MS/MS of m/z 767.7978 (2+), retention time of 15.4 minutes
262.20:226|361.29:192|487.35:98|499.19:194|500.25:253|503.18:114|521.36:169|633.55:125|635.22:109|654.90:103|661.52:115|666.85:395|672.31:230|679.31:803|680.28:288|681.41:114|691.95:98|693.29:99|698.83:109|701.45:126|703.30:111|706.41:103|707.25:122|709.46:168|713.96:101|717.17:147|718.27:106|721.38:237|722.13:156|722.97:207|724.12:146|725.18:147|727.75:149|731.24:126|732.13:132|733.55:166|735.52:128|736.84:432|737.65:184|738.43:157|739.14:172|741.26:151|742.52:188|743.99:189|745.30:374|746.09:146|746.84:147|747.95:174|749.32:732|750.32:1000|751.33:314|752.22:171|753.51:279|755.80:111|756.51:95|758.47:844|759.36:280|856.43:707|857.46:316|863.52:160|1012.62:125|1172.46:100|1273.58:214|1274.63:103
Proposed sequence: TTC[+57.0215]C[+57.0215]RPSC[+47.9847]C[+57.0215]VSR, strong, 90%
Modified residues: carbamidomethylation on C3, carbamidomethylation on C4, trioxidation on C8 and carbamidomethylation on C9; From protein: Keratin-associated protein 4-4 (KRTAP4-4, Q9BYR3); Location: 143-154; Organism: Homo sapiens; Neutral mass: 1533.581 Da; Residues the ladder does not order: P6-S7, S11-R12
Matched peaks:
262.20,y2
361.29,y3
521.36,y4
672.31,y5
856.43,y7
1012.62,y8
1172.46,y9
666.85,y10 2+
679.31,b5
863.52,b7
1273.58,b10
680.28,b5 13C
857.46,y7 13C
1274.63,b10 13C

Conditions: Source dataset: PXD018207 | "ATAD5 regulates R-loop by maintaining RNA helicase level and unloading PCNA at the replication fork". The origin of the sample is Homo sapiens. The digesting enzyme was trypsin. Which instrument and fragmentation? Orbitrap Fusion Lumos and CID. Fragments were measured at unit resolution, so match them within 0.5 m/z.